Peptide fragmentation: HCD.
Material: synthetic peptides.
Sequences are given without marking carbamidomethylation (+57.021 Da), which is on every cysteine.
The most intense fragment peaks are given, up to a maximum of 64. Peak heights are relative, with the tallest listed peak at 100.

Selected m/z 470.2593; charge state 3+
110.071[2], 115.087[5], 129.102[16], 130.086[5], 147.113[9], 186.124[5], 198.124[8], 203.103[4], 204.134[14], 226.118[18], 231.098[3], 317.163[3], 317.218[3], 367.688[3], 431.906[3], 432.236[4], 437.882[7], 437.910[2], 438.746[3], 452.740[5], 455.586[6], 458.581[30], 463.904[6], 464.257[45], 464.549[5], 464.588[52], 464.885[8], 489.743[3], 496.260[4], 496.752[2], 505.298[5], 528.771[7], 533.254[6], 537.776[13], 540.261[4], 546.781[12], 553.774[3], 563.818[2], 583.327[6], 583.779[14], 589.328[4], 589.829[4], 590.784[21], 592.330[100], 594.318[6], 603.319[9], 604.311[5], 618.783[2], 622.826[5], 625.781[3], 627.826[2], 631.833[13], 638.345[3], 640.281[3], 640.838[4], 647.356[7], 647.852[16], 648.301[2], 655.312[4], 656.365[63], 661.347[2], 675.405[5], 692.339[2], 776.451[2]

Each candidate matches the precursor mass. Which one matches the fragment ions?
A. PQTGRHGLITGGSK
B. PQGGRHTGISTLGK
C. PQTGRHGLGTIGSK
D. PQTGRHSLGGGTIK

B fits best.

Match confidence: confident, 99%
Peak annotations: immonium H 110.071; y1-H2O 129.102; y1-NH3 130.086; y1 147.113; y2-H2O 186.124; a2 198.124; y2 204.134; b2 226.118; b6++ 317.163; y3 317.218; b7++ 367.688; y13+++ 437.910; b9++ 452.740; parent-H2O+++ 464.257; parent-NH3+++ 464.588; b5 496.260; y5 505.298; b11-H2O++ 537.776; b11++ 546.781; y11++ 563.818; y12-H2O++ 583.327; y12++ 592.330; b12-H2O++ 594.318; b12++ 603.319; b13-H2O++ 622.826; b13++ 631.833; y13-H2O++ 647.356; y13-NH3++ 647.852; y13++ 656.365; y7 675.405; y8 776.451